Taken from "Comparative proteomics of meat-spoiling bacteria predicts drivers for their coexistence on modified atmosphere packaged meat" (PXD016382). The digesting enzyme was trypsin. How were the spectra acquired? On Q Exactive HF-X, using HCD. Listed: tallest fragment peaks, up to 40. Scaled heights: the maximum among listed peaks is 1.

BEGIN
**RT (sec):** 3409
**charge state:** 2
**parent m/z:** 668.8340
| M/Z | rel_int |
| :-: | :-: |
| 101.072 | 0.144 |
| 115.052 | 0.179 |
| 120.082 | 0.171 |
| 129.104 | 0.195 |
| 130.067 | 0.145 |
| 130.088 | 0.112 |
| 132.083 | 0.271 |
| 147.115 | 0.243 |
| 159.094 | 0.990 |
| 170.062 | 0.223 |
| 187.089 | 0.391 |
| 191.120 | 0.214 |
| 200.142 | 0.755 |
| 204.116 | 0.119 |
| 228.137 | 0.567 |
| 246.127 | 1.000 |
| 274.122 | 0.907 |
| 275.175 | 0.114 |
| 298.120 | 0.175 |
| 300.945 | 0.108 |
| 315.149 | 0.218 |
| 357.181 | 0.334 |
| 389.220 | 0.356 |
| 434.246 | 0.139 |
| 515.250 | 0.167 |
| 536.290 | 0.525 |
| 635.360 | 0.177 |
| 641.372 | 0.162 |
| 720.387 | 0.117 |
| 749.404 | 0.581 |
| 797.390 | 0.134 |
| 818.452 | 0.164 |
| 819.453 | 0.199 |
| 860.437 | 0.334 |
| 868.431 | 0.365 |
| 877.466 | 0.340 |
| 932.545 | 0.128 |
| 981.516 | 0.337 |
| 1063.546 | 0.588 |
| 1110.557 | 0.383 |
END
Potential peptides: {"SWWQNVFNQK": "99%"}
Mods: none | Formula: C63H85N17O16 | Theoretical neutral mass: 1335.6360 Da | Bonds covered: 8 of 9 | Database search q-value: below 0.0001
Ion assignments:
mz,ion
101.072,imm Q
120.082,imm F
129.104,y1-H2O
130.088,y1-NH3
147.115,y1
159.094,imm W
246.127,a2
274.122,b2
275.175,y2
315.149,WQ internal
389.220,y3
536.290,y4
635.360,y5
749.404,y6
860.437,y7-NH3
877.466,y7
1063.546,y8
Likely co-fragmented peptide: NLEIAESFWTK (2+, m/z 669.35): b2 228.137, b3 357.181, y3 434.246, y6 797.390, y7 868.431, y8 981.516, y9 1110.557